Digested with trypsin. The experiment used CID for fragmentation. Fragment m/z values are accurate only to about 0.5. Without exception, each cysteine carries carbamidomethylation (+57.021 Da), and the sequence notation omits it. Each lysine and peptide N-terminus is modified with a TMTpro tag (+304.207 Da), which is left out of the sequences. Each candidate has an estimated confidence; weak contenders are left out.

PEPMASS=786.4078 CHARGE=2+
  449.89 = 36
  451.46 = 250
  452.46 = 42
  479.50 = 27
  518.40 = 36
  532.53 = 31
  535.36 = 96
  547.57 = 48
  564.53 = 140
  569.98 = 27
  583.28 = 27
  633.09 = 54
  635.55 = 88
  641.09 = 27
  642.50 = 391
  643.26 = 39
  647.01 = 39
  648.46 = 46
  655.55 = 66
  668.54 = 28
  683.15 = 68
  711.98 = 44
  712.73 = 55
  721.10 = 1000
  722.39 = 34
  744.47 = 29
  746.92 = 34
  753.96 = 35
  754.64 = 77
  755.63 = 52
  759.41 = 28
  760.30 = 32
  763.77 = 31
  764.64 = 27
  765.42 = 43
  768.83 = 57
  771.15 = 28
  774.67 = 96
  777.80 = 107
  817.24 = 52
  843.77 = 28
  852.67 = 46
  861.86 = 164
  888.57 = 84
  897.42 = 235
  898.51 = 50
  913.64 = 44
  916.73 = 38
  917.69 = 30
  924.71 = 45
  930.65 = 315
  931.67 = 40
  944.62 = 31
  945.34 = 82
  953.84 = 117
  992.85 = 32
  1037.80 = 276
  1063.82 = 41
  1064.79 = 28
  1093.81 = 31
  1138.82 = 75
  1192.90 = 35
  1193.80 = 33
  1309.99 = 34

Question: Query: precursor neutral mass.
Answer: 1570.801 Da, found by subtracting 1.00728 from the m/z and multiplying the difference by 2.

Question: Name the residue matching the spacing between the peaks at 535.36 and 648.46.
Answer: Between the peaks lies a gap of 113.10, matching leucine or isoleucine (L/I), for which the residue mass is 113.08.

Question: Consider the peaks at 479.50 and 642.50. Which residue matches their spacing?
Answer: The spacing of 163.00 matches tyrosine (Y), whose residue mass is 163.06.

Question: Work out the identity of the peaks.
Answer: y5+ (535.36) | y6+ +I (648.46) | y9+ +PGQ (930.65) | b2+ +SS (479.50) | b3+ +Y (642.50) | b6+ +PGQ (924.71) | b7+ +I (1037.80) | b8+ +T (1138.82) | y5-NH3+ (518.40) | y9-NH3+ (913.64) | a2+ (451.46) | parent-H2O++ (777.80) | y9+ iso1 (931.67)

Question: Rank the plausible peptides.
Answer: SSYPGQITGNMI
Estimated probability: 99%

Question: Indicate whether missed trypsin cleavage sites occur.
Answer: Missed cleavages: none.

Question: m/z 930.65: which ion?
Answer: m/z 930.65 = y9+; the last 9 residues (PGQITGNMI), charge 1+.